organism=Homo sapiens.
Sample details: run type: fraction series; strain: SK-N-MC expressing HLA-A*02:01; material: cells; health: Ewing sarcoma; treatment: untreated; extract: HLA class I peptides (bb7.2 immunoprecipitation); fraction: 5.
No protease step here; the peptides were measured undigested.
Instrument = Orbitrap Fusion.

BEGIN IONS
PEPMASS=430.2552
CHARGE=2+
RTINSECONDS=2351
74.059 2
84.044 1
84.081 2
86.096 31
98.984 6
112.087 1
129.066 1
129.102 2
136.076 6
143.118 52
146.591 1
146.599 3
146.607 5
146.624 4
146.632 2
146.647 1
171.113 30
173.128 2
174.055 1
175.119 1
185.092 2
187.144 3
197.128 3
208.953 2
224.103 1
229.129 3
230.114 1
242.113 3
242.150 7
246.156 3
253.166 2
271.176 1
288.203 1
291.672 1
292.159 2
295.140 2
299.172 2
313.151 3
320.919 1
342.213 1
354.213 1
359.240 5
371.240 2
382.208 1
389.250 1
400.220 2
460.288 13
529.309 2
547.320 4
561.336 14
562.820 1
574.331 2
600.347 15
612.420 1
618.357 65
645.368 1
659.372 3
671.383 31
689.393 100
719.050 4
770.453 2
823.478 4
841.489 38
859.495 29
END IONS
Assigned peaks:
246.156	y2
359.240	y3
460.288	y4
561.336	y5
618.357	y6
689.393	y7
171.113	b2
242.150	b3
299.172	b4
400.220	b5
770.453	b8
229.129	y2-NH3
342.213	y3-NH3
600.347	y6-H2O
671.383	y7-H2O
382.208	b5-H2O
143.118	a2
271.176	a4
859.495	prec
129.066	int AG
230.114	int AGT
371.240	int TIR
74.059	Imm-T
86.096	Imm-L/I
112.087	Imm-R-NH3
Peptide candidates:
1. GLAGTTIRA 0.99
Mods: none
Precursor error: +4.1 ppm
Source protein: APC membrane recruitment protein 2 (AMER2, Q8N7J2)
Residues: 653-661
Organism: Homo sapiens
Neutral mass: 858.496 Da